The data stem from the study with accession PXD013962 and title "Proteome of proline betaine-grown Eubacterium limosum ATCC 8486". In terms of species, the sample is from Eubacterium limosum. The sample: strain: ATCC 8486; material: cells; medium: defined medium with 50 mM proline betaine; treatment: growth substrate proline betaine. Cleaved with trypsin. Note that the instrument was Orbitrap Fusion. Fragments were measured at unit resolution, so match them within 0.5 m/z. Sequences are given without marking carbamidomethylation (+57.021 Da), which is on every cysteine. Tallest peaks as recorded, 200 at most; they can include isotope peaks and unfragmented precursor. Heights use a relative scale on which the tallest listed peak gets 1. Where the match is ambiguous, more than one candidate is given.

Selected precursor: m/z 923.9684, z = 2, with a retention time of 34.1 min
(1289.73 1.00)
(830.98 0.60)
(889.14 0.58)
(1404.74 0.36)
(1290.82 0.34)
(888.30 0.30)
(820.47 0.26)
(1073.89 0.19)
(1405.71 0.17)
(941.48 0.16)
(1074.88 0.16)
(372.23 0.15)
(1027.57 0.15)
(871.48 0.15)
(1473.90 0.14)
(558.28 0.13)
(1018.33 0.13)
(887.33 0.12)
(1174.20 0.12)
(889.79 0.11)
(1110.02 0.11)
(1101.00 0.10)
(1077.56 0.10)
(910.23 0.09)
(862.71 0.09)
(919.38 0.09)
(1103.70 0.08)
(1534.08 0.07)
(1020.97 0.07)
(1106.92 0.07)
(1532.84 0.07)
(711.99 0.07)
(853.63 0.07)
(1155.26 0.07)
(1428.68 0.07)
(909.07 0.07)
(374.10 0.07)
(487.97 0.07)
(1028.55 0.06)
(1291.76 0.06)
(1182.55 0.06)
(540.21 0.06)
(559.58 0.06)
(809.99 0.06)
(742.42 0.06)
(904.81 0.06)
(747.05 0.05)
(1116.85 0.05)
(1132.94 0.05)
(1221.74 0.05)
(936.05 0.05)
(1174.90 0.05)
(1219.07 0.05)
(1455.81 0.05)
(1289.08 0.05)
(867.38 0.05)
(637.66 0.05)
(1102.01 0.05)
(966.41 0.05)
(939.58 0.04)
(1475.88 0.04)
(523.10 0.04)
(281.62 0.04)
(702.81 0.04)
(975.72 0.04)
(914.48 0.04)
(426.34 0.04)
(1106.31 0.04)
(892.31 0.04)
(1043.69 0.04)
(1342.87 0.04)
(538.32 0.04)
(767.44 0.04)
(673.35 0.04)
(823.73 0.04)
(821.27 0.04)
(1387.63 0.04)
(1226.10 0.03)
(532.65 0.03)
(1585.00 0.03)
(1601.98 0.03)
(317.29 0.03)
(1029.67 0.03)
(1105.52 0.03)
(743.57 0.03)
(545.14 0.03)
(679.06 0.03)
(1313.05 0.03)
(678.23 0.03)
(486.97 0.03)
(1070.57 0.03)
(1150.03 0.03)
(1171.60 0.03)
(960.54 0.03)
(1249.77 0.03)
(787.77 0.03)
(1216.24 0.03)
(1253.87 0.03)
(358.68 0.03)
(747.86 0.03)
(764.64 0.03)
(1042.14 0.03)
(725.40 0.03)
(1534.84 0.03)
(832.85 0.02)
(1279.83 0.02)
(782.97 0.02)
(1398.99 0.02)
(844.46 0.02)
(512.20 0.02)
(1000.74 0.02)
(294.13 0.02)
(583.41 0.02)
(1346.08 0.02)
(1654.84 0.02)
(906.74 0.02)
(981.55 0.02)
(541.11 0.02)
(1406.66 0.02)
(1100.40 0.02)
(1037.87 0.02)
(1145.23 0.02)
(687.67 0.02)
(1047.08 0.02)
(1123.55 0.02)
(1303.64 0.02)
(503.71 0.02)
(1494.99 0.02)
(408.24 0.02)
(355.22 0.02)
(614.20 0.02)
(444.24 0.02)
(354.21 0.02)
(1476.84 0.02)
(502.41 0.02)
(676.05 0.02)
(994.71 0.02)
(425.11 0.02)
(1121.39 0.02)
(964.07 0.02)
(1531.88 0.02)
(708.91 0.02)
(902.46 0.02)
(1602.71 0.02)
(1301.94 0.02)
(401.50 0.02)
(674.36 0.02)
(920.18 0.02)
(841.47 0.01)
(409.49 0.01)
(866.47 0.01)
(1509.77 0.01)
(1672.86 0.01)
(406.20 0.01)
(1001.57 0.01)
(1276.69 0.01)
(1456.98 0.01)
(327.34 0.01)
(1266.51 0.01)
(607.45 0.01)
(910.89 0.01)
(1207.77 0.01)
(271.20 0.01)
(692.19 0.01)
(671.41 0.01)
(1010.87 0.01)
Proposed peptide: SVQGADPSSVVFDAIGAAR
P(correct): 99%
Other contenders: none found
Elemental formula: C79H127N23O28
Calculated monoisotopic mass: 1845.9221 Da
Precursor error: +0.1 ppm
Share of listed intensity explained: 39%
Bond coverage: 12 of 18
Observed mass: 1845.922 Da
What each peak is: 317.29 = y3, 673.35 = y7, 820.47 = y8, 919.38 = y9, 1289.73 = y13, 1404.74 = y14, 1475.88 = y15, 1532.84 = y16, 830.98 = y17(2+), 372.23 = b4, 742.42 = b8, 1027.57 = b11, 1473.90 = b15, 1672.86 = b18, 871.48 = y18-H2O(2+), 540.21 = b6-H2O, 725.40 = b8-NH3, 1455.81 = b15-H2O, 1654.84 = b18-H2O, 558.28 = b6 or y6, 541.11 = b6-H2O iso1, 674.36 = y7 iso1, 743.57 = b8 iso1, 1028.55 = b11 iso1, 1290.82 = y13 iso1, 1405.71 = y14 iso1, 1456.98 = b15-H2O iso1, 1476.84 = y15 iso1